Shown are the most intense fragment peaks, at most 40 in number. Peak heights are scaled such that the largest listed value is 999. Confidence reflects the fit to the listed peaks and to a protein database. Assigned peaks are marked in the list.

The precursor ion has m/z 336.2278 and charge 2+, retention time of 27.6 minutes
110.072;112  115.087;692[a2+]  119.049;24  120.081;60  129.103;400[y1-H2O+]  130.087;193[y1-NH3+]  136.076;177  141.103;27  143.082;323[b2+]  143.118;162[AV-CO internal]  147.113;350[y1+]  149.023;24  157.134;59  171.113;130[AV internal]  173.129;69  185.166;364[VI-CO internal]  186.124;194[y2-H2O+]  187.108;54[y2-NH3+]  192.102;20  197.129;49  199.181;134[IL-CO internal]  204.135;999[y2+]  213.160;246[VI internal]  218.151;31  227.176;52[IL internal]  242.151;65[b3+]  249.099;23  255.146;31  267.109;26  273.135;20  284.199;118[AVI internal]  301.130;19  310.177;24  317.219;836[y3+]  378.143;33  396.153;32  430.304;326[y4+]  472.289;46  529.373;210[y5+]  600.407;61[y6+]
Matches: {"AAVILGK": "uncertain, 45%", "AAVLIGK": "uncertain, 45%", "AAVLLGK": "outside chance, 5%"}
I/L variants: identical fragment masses.
Observed mass: 670.441 Da

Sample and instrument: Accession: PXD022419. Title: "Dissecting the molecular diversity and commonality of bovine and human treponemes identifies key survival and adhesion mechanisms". Sample details: organism: Treponema sp. T19; material: cell pellet. Proteolysis: trypsin. Spectra were acquired on Q Exactive.